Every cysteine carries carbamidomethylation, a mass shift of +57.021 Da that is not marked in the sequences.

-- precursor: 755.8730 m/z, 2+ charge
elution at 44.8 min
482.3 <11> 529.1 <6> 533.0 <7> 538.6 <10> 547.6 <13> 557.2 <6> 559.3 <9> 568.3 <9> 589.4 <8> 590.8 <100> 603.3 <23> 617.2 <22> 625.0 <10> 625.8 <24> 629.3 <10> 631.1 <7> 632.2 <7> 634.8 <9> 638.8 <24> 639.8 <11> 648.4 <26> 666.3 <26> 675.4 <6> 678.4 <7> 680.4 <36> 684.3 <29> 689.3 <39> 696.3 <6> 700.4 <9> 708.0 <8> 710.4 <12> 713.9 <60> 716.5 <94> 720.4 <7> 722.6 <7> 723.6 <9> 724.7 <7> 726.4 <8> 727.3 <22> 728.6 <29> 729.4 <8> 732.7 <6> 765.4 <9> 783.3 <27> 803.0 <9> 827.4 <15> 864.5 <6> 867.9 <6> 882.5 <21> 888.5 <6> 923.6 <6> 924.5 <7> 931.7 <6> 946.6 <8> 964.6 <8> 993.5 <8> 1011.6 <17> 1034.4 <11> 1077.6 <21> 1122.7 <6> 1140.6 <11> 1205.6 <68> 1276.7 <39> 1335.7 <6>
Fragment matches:
b4-H2O+	482.3
b10++	603.3
b5+	629.3
y11++	634.8
b11++	638.8
y6-H2O+	666.3
y6+	684.3
b12++	689.3
a6+	700.4
b6-H2O+	710.4
y7-H2O+	765.4
y7+	783.3
b7+	827.4
y8-H2O+	864.5
y8+	882.5
b8+	964.6
y9-H2O+	993.5
y9+	1011.6
b9+	1077.6
y10-H2O+	1122.7
y10+	1140.6
b10+	1205.6
b11+	1276.7
Likeliest peptide: LEQEEVVHLQATD, 99%
Modified residues: none | Formula: C64H103N17O25 | Error: +0.2 ppm | Backbone bonds with an ion: 11 of 12 | Precursor neutral mass: 1509.731 Da | Residues whose order the peaks leave open: L1-E2

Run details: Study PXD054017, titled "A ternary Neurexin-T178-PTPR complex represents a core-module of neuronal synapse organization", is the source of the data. Species listed for the study: Mus musculus and Rattus norvegicus. Conditions of this sample: material: brain membrane fraction; treatment: control IgG affinity purification; method: Orbitrap Elite, CID top10. The digesting enzyme was trypsin. Spectra were acquired by CID fragmentation. Expect fragment mass errors of up to 0.5 m/z.